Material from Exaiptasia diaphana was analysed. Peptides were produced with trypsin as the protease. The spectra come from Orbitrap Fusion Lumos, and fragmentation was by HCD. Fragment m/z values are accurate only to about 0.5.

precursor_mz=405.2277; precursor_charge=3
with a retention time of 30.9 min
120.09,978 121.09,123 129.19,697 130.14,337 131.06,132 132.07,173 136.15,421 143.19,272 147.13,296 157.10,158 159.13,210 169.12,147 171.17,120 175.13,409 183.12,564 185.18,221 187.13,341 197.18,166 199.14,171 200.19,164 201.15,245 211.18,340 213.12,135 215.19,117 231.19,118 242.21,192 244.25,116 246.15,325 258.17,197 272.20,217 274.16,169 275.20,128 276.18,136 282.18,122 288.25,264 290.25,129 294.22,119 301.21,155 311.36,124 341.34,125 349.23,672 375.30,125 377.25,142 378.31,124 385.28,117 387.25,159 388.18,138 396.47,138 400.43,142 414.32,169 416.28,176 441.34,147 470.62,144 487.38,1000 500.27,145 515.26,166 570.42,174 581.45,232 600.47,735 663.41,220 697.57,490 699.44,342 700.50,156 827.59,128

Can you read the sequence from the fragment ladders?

Neutral mass 1212.661 Da (precursor m/z 405.2277, 3+).

y series, C-terminal end first, starting from the mass of water plus a proton (19.018):
y1 175.13: +156.11 = R
y2 272.20: +97.07 = P
y3 400.43: +128.23 = K/Q
y5 570.42: +169.99 = a gap consistent with A + V, or G + L/I
y6 699.44: +129.02 = E
y7 827.59: +128.15 = K/Q
Delta mass, final y ion to intact peptide (MH+): 386.08 = a gap of unknown composition

Reading from the N-terminal end, the b series starts at a proton (1.007):
b2 274.16: +273.15 = a gap consistent with C(+57.02) + L/I, or S + W
b3 387.25: +113.09 = L/I
b4 515.26: +128.01 = K/Q

From these steps alone: (273.15 Da)L(K/Q)E(169.99 Da)(K/Q)PR. I and L are not distinguished.

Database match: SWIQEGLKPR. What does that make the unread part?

273.15: SW, 273.111 by calculation
169.99: GL, 170.106 by calculation
Its calculated mass is 1212.662 Da, and the precursor gives 1212.661.

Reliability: 90%
Matched peaks:
175.13 → y1
272.20 → y2
400.43 → y3
570.42 → y5
699.44 → y6
827.59 → y7
414.32 → y7²⁺
274.16 → b2
387.25 → b3
515.26 → b4
157.10 → y1-H2O
246.15 → a2
159.13 → imm(W)
700.50 → y6 iso1